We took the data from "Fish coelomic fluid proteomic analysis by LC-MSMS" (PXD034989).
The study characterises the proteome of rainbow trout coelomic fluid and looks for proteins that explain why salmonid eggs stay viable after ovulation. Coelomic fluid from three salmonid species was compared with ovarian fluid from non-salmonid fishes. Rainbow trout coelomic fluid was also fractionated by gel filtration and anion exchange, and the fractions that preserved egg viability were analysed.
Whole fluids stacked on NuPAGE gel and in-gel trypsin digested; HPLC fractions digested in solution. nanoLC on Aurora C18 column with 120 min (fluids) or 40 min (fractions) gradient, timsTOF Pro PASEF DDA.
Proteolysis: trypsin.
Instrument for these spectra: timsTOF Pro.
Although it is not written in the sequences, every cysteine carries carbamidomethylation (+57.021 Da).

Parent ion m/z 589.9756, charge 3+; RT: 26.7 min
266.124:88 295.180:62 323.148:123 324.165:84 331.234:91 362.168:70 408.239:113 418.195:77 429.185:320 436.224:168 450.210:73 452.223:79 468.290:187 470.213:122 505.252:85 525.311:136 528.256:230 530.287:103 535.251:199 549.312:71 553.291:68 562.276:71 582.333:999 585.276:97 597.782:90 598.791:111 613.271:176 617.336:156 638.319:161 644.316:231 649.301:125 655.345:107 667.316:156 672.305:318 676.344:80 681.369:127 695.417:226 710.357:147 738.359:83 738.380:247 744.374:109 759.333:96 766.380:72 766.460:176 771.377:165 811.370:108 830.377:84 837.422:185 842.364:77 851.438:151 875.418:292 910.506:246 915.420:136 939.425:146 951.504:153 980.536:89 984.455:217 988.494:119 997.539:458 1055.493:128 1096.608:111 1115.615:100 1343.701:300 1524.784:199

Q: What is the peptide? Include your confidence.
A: SGVYQHVSGSALGGHAIK
Assignment confidence: 0.99

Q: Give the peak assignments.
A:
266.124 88 int. QH
295.180 62 ?
323.148 123 ?
324.165 84 int. HVS
331.234 91 y3
362.168 70 ?
408.239 113 ?
418.195 77 ?
429.185 320 int. YQH
436.224 168 ?
450.210 73 ?
452.223 79 int. QHVS
468.290 187 y4
470.213 122 ?
505.252 85 ?
525.311 136 y5
528.256 230 int. VYQH
530.287 103 ?
535.251 199 b5
549.312 71 ?
553.291 68 ?
562.276 71 ?
582.333 999 y6
585.276 97 b12-NH3++
597.782 90 ?
598.791 111 ?
613.271 176 ?
617.336 156 y13++
638.319 161 ?
644.316 231 a6
649.301 125 ?
655.345 107 ?
667.316 156 ?
672.305 318 b6
676.344 80 ?
681.369 127 y14++
695.417 226 y7
710.357 147 ?
738.359 83 ?
738.380 247 ?
744.374 109 ?
759.333 96 ?
766.380 72 ?
766.460 176 y8
771.377 165 b7
811.370 108 ?
830.377 84 ?
837.422 185 ?
842.364 77 ?
851.438 151 ?
875.418 292 ?
910.506 246 y10
915.420 136 b9
939.425 146 ?
951.504 153 ?
980.536 89 ?
984.455 217 b10-H2O
988.494 119 ?
997.539 458 y11
1055.493 128 b11-H2O
1096.608 111 y12
1115.615 100 ?
1343.701 300 y14-H2O
1524.784 199 y15